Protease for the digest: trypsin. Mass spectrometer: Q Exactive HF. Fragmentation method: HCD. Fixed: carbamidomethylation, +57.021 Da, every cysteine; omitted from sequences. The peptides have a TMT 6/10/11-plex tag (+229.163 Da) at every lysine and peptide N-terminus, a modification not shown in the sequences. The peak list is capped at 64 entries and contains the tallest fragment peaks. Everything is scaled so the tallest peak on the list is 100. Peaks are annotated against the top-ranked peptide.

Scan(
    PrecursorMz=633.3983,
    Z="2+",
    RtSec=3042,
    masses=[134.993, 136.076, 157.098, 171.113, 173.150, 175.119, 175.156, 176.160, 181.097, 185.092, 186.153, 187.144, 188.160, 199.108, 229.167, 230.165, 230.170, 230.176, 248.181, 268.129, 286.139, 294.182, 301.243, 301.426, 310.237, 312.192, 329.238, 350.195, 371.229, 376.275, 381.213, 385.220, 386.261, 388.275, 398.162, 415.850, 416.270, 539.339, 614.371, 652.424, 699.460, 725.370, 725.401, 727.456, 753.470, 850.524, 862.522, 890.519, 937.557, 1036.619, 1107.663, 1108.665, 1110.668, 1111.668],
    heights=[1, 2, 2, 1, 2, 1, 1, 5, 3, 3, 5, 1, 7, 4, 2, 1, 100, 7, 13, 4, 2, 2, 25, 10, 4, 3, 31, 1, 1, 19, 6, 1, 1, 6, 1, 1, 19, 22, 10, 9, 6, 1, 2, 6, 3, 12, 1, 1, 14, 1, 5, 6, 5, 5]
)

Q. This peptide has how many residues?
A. Number of residues: 7.

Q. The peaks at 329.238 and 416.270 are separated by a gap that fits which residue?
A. Observed difference: 87.032. Matching residue: serine (S). Residue mass: 87.032.

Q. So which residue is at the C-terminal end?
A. The residue is lysine (K).

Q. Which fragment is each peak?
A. imm(Y) (136.076); SP-CO internal (157.098); PT-CO internal (171.113); PT-H2O internal (181.097); SP internal (185.092); PT internal (199.108); tag ion (230.170); SPT-H2O internal (268.129); SPT internal (286.139); PTL-H2O internal (294.182); a1 (301.243); PTL internal (312.192); b1 (329.238); y1 (376.275); a2 (388.275); b2 (416.270); y2 (539.339); b4 (614.371); y3 (652.424); a5 (699.460); b5 (727.456); y4 (753.470); y5 (850.524); a6 (862.522); b6 (890.519); y6 (937.557)

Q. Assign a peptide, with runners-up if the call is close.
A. VSPTLYK
P(correct): 0.99

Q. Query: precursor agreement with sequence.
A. The calculated m/z equals 633.3971; accordingly, the error equals +1.9 ppm.

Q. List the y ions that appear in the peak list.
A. y1, y2, y3, y4, y5 and y6.

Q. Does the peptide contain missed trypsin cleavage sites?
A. Zero missed sites.